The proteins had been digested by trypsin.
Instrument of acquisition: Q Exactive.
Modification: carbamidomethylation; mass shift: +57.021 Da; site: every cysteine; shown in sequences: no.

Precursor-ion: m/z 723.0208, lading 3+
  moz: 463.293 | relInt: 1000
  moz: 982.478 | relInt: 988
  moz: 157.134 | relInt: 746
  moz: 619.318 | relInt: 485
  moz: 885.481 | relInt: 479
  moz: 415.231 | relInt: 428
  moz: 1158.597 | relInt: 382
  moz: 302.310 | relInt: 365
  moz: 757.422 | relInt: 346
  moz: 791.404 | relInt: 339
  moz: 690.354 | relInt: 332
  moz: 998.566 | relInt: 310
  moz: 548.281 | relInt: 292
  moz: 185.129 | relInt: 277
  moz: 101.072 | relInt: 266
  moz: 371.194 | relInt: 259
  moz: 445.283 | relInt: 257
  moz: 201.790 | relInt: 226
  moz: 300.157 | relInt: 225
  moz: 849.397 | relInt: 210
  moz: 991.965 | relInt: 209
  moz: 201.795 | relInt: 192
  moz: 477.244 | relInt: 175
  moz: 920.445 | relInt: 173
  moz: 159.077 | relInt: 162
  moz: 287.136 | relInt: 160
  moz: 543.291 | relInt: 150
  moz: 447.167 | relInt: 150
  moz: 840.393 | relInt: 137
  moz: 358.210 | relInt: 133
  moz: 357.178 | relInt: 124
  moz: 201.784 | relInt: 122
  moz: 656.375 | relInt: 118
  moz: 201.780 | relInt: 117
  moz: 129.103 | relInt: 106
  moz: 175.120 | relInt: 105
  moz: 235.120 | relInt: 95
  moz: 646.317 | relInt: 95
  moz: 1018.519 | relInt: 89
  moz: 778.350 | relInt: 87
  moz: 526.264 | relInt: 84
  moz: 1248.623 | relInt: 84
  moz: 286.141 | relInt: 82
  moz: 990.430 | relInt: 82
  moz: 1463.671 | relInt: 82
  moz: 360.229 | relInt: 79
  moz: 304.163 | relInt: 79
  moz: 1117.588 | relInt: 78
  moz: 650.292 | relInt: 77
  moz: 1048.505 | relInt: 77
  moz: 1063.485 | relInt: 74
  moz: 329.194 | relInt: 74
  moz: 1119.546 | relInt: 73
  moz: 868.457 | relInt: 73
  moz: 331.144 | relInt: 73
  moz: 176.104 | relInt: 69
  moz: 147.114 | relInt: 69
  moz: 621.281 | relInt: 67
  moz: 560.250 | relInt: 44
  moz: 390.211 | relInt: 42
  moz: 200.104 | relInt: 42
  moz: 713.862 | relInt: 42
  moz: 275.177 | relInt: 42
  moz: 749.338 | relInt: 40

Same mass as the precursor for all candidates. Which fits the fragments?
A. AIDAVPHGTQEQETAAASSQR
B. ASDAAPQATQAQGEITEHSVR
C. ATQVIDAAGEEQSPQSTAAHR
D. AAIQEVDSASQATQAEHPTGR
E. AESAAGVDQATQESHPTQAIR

Candidate A, AIDAVPHGTQEQETAAASSQR. The b and y ions that match come to 16 for A, 3 for B, 2 for C, 3 for D and 2 for E.

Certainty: 99%
Peak identities:
  101.072 immonium Q
  157.134 a(2)
  175.120 y(1)
  185.129 b(2)
  286.141 internal DAV
  287.136 internal GTQ
  300.157 b(3)
  371.194 b(4)
  390.211 y(3)
  477.244 y(4)
  548.281 y(5)
  619.318 y(6)
  650.292 internal PHGTQE
  690.354 y(7)
  791.404 y(8)
  840.393 y(16)-H2O++
  849.397 y(16)++
  920.445 y(9)
  991.965 y(19)++
  1048.505 y(10)
  1119.546 b(11)
  1463.671 y(14)